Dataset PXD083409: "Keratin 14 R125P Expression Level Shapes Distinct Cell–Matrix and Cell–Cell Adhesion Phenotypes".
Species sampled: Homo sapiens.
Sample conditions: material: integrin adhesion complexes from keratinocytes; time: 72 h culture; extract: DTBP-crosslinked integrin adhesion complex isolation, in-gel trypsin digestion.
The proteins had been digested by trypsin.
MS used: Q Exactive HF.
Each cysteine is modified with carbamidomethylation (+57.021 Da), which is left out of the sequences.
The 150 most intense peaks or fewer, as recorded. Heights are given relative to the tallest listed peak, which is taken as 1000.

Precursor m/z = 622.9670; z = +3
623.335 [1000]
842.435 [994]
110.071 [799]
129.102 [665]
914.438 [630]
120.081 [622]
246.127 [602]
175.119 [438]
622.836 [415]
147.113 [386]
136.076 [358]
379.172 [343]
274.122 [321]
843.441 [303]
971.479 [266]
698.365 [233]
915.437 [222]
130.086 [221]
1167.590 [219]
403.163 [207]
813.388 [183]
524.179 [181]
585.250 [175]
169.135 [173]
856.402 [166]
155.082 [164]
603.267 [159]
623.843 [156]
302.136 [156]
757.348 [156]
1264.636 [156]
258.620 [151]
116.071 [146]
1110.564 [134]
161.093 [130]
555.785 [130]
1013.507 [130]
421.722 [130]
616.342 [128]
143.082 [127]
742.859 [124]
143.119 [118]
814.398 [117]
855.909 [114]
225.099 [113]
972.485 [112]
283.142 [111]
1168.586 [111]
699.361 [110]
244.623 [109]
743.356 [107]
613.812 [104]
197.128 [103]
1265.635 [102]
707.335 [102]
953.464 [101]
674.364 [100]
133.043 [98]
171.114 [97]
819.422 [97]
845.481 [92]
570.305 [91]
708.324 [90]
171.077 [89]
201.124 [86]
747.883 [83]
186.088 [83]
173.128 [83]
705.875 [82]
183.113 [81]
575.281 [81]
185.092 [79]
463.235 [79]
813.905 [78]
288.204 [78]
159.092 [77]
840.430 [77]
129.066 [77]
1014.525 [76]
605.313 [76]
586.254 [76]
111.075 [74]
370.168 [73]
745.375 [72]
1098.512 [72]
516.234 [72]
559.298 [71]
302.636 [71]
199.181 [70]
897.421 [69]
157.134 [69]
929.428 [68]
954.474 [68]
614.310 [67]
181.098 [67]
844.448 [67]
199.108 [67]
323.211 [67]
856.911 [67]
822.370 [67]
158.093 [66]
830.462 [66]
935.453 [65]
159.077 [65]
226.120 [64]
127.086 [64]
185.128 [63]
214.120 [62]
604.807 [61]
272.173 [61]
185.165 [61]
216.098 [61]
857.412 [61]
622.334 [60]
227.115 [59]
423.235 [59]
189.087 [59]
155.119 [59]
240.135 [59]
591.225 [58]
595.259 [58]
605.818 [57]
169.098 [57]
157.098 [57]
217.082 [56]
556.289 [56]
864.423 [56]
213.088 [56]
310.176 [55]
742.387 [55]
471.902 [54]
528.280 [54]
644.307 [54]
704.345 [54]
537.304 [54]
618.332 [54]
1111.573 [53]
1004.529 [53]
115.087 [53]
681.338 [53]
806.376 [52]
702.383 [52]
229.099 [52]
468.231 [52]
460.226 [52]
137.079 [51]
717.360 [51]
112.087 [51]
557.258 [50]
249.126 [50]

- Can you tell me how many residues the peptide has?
  Its length is 17 residues.

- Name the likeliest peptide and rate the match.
  HSGPHSPGPVTDQFTFR 99%

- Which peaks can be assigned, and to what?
  110.071	Imm-H
111.075	Imm-H iso1
112.087	Imm-R-NH3
120.081	Imm-F
158.093	y1-NH3
175.119	y1
225.099	b2
258.620	b5 2+
302.136	b6 2+
302.636	b6 2+ iso1
370.168	b8-H2O 2+
379.172	b4
423.235	y3
468.231	b10-H2O 2+
516.234	b5
555.785	y9 2+
556.289	y9 2+ iso1
570.305	y4
585.250	b6-H2O
586.254	b6-H2O iso1
603.267	b6
681.338	y5-NH3
698.365	y5
757.348	b8
813.388	y6
814.398	y6 iso1
897.421	y7-NH3
914.438	y7
915.437	y7 iso1
935.453	b10-H2O
953.464	b10
954.474	b10 iso1
1013.507	y8
1110.564	y9
1111.573	y9 iso1
1167.590	y10
1168.586	y10 iso1
1264.636	y11
1265.635	y11 iso1

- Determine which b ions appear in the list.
  b2, b4, b5, b6, b8 and b10.